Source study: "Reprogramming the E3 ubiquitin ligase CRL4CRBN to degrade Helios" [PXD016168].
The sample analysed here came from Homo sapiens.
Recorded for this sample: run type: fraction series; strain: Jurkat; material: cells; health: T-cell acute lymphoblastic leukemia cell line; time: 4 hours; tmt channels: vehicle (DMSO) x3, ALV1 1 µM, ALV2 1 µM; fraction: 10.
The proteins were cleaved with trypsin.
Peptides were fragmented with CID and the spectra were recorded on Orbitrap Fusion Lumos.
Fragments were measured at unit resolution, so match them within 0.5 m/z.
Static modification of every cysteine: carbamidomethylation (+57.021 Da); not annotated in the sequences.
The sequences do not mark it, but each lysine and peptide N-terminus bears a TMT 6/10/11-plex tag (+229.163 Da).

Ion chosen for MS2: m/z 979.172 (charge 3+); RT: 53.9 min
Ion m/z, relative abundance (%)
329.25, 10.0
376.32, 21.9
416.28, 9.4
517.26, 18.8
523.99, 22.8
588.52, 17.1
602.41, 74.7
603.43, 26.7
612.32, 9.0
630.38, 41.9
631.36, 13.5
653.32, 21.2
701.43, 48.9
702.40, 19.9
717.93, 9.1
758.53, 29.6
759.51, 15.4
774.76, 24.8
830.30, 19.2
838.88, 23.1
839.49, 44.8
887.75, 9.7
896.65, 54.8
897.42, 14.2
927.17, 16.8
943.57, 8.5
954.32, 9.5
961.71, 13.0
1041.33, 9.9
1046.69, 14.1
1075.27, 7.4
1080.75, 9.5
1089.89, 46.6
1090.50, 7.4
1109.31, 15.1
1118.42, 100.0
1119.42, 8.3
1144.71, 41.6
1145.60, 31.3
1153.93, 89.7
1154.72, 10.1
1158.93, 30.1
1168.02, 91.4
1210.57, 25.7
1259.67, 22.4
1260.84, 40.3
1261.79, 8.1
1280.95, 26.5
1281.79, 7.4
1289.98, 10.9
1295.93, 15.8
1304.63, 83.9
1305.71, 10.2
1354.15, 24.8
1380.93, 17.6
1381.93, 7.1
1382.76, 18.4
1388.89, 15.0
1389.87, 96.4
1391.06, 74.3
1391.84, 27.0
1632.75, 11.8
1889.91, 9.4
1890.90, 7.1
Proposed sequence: VSTLAGPSSDDENEEESKPEK
Match confidence: 0.99
Modifications: only the fixed ones | Elemental formula: C115[13C]12H206N27[15N]3O48 | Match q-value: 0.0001 | Protein: E3 ubiquitin-protein ligase HECTD1 (HECTD1, Q9ULT8) | Protein positions: 624-644 | Organism: Homo sapiens | Neutral mass: 2934.494 Da | Order not fixed by the main ion series: E12-E15, S17-K18, P19-E20
Marked peaks:
329.25 b1
376.32 y1
416.28 b2
517.26 b3
523.99 y5++
588.52 y6++
602.41 y3
603.43 y3 13C
612.32 b4-H2O
630.38 b4 or b11++
701.43 b5
702.40 b5 13C
758.53 b6
759.51 b6 13C
838.88 y10++
896.65 y11++
954.32 y12++
1041.33 y14++
1046.69 y5
1080.75 y15-H2O++
1089.89 y15++
1118.42 y16++
1144.71 b10
1145.60 b10 13C
1153.93 y17++
1168.02 b18++
1210.57 y18++
1259.67 b11
1260.84 y19++
1280.95 b20++
1304.63 y7 or y20++
1889.91 b16 or y12-NH3